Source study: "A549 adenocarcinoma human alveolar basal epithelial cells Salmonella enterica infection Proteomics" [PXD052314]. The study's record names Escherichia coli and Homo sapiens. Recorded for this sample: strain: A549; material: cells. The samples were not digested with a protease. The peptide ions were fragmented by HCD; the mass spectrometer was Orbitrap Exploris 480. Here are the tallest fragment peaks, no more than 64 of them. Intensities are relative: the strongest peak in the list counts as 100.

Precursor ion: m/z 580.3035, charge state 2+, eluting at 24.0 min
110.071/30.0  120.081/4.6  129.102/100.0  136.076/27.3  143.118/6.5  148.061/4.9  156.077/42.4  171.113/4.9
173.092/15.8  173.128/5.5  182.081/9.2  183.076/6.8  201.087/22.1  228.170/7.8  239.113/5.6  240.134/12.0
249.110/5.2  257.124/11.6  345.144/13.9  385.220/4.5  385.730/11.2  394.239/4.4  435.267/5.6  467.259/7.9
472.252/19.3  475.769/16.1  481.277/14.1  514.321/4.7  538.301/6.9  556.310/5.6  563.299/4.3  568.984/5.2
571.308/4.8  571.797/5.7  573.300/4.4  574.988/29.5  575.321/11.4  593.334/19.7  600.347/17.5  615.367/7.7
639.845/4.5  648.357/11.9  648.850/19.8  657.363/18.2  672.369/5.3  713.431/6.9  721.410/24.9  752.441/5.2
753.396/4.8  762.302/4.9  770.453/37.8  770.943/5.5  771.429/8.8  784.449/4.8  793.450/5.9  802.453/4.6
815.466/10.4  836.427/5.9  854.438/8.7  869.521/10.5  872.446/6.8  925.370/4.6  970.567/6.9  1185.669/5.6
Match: KETQKSIYY, 90%
Modified residues: none
Mass error: +0.3 ppm
Share of listed intensity explained: 11%
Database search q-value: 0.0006
Source protein: Heat shock protein HSP 90-beta (HSP90AB1, P08238)
Observed mass: 1158.592 Da
Explained peaks: 182.081: y1, 345.144: y2, 815.466: b7, 240.134: b2-H2O, 571.308: parent-H2O^2, 571.797: parent-NH3^2, 136.076: Imm-Y
Another precursor seems to contribute: EAVKQGSATVGLKSKTH (3+), giving 156.077: y1, 201.087: b2, 257.124: y2, 385.220: y3, 472.252: y4, 556.310: b5, 600.347: y5, 713.431: y6, 770.453: y7, 869.521: y8, 872.446: b9, 970.567: y9